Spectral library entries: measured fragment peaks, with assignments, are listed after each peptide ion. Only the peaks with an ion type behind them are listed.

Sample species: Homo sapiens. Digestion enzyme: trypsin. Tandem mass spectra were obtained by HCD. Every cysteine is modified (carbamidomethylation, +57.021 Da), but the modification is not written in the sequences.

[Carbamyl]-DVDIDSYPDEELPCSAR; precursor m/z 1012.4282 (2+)
136.076 3 immonium Y
159.040 7 b1
175.119 8 y1
187.108 3 internal VD-CO
201.124 5 internal DI-CO
213.087 4 internal PD
215.103 16 internal VD
229.118 7 internal DI
258.108 14 b2
298.139 5 internal IDS-H2O
316.150 3 internal IDS
333.188 3 y3
342.130 4 internal PDE
344.145 4 internal DID
355.125 3 b3-H2O
373.135 56 b3
443.214 7 internal VDID
458.224 11 a4
471.172 6 internal PDEE
486.219 27 b4
573.243 7 y5-NH3
584.257 3 internal PDEEL
590.272 45 y5
670.270 5 b6-H2O
703.356 13 y6
832.399 9 y7
961.440 16 y8
1076.471 4 y9
1173.521 100 y10
1336.586 10 y11
1423.617 11 y12
1538.641 12 y13
Match probability: 0.99

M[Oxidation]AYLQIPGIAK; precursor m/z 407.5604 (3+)
101.071 16 immonium Q
129.102 28 y1-H2O
130.086 16 y1-NH3
136.076 25 immonium Y
147.112 20 y1
155.081 43 b2-CH4SO
191.084 6 a2
200.138 8 y2-H2O
201.122 7 y2-NH3
218.149 27 y2
219.079 40 b2
242.149 7 internal LQ
243.157 54 y5^2
268.165 38 internal IPG
318.143 10 b3-CH4SO
339.201 27 internal QIP
354.147 17 a3
382.142 76 b3
388.254 24 y4
405.213 4 internal YLQ
431.227 7 b4-CH4SO
467.230 8 a4
485.307 100 y5
495.226 29 b4
623.282 13 b5
Match probability: 0.99